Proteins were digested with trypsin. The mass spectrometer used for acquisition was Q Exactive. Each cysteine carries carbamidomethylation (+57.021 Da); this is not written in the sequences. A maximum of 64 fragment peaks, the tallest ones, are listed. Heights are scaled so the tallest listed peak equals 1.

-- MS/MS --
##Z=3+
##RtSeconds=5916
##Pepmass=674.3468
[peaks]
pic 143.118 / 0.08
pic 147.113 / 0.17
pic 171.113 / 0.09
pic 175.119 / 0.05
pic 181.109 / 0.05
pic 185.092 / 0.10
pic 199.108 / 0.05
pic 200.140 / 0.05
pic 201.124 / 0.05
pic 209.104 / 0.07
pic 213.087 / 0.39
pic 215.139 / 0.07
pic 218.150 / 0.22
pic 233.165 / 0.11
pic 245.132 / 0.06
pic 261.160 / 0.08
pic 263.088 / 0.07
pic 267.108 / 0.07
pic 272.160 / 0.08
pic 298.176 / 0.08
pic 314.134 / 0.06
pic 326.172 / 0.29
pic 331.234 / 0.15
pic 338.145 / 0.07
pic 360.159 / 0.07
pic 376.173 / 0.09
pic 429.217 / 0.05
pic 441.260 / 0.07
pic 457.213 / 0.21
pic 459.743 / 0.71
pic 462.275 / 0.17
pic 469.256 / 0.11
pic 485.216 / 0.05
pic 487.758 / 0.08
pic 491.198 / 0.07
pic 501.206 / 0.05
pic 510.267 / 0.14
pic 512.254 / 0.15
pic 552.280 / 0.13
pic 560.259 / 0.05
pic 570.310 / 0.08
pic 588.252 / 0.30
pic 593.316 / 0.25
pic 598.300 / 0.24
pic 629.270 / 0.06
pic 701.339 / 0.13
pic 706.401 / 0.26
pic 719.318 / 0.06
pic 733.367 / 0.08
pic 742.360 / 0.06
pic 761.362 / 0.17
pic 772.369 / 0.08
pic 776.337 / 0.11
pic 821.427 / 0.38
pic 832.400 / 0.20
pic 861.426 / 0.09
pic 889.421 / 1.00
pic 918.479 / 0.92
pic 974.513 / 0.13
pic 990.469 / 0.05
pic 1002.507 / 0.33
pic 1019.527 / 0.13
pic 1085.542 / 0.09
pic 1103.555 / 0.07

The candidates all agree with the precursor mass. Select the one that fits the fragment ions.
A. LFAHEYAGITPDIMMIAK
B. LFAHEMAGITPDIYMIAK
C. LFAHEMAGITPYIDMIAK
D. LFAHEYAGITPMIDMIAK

Pick A, LFAHEYAGITPDIMMIAK. b and y ions matched to peaks: 20 for A, 7 for B, 7 for C and 18 for D.

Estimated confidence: near certain, 99%
Fragment annotation: y1 +K 147.113; y2 +A 218.150; y3 +I 331.234; y4 +M 462.275; y5 +M 593.316; y6 +I 706.401; y7 +D 821.427; y8 +P 918.479; y8++ 459.743; y9 +T 1019.527; y9++ 510.267; b2 +LF 261.160; b4 +AH 469.256; b5 +E 598.300; b6 +Y 761.362; b7 +A 832.400; b8 +G 889.421; b9 +I 1002.507; b10 +T 1103.555; b10++ 552.280; y2-H2O 200.140; y2-NH3 201.124; b10-H2O 1085.542; a2 233.165; a4 441.260; a6 733.367; a8 861.426; a9 974.513; int. GI-CO 143.118; int. GI 171.113; int. AH-CO 181.109; int. PD-CO 185.092; int. TP 199.108; int. AH 209.104; int. PD 213.087; int. IT 215.139; int. IM 245.132; int. MM 263.088; int. HE 267.108; int. GIT 272.160; int. TPD 314.134; int. PDI 326.172; int. AHE 338.145; int. DIM 360.159; int. IMM 376.173; int. PDIM 457.213; int. FAHE 485.216; int. DIMM 491.198; int. AHEY 501.206; int. PDIMM 588.252; int. PDIMMI 701.339